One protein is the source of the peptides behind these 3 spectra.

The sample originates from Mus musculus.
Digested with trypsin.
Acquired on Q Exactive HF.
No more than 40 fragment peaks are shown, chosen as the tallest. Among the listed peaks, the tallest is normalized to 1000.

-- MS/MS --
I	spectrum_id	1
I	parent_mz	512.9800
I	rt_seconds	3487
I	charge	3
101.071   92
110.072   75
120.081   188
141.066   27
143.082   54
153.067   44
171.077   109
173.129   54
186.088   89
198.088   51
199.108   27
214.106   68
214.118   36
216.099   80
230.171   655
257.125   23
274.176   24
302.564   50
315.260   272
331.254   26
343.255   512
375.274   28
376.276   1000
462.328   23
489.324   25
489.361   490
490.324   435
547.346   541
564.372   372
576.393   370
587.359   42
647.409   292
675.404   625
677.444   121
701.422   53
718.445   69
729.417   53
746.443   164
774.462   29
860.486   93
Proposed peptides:
1) [TMT6plex]-IFGQANTSLK[TMT6plex], secure
Annotation: y1 +K[TMT6plex] at 376.276; y2 +L at 489.361; y3 +S at 576.393; y4 +T at 677.444; b1 +[TMT6plex]-I at 343.255; b2 +F at 490.324; b3 +G at 547.346; b4 +Q at 675.404; b5 +A at 746.443; b6 +N at 860.486; y5-NH3 at 774.462; b5-NH3 at 729.417; a1 at 315.260; a2 at 462.328; a4 at 647.409; a5 at 718.445; int(GQ) at 186.088; int(NT-H2O) at 198.088; int(NT) at 216.099; int(GQA) at 257.125; imm(Q) at 101.071; imm(F) at 120.081; whole tag at 230.171

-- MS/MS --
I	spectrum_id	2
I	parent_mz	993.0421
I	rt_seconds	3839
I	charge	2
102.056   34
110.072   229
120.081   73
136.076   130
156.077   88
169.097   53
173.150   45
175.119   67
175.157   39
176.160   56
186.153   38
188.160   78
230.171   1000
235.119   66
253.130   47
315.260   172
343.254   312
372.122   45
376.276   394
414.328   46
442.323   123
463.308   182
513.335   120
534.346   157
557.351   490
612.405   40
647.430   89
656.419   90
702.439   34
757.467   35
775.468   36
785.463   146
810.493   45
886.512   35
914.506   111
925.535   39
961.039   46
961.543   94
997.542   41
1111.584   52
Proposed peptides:
1) [TMT6plex]-LVDVEEM[Oxidation]NYLASK[TMT6plex], secure
Annotation: y1 +K[TMT6plex] at 376.276; y2 +S at 463.308; y3 +A at 534.346; y4 +L at 647.430; y5 +Y at 810.493; b1 +[TMT6plex]-L at 343.254; b2 +V at 442.323; b3 +D at 557.351; b4 +V at 656.419; b5 +E at 785.463; b6 +E at 914.506; b7-CH4SO at 997.542; b8-CH4SO at 1111.584; a1 at 315.260; a2 at 414.328; a5 at 757.467; a6 at 886.512; precursor-CH4SO(2+) at 961.039; imm(E) at 102.056; imm(Y) at 136.076; whole tag at 230.171; precursor-CH4SO(2+) 13C at 961.543

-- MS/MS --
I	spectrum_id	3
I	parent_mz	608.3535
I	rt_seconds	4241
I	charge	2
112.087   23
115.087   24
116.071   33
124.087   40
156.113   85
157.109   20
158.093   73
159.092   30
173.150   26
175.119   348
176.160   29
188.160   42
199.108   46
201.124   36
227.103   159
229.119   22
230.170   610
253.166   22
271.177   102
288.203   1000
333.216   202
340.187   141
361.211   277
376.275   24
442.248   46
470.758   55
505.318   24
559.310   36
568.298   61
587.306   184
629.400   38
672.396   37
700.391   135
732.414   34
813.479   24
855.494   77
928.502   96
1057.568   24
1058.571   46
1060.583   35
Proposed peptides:
1) [TMT6plex]-MPELIDIR, secure
Annotation: y1 +R at 175.119; y2 +I at 288.203; y5 +LID at 629.400; y7 +PE at 855.494; b1 +[TMT6plex]-M at 361.211; b3 +PE at 587.306; b4 +L at 700.391; b5 +I at 813.479; b6 +D at 928.502; y1-H2O at 157.109; y1-NH3 at 158.093; y2-NH3 at 271.177; a1 at 333.216; a3 at 559.310; a4 at 672.396; int(PE-CO) at 199.108; int(ID-CO) at 201.124; int(PE) at 227.103; int(ID) at 229.119; int(PEL) at 340.187; int(PELID) at 568.298; imm(R-NH3) at 112.087; whole tag at 230.170

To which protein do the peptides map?
Long-chain-fatty-acid--CoA ligase 1 (Acsl1, P41216).

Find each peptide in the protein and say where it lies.
MPELIDIR (12-19), IFGQANTSLK (378-387), LVDVEEMNYLASK (492-504).

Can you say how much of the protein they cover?
31 of 699 amino acid residues (4%).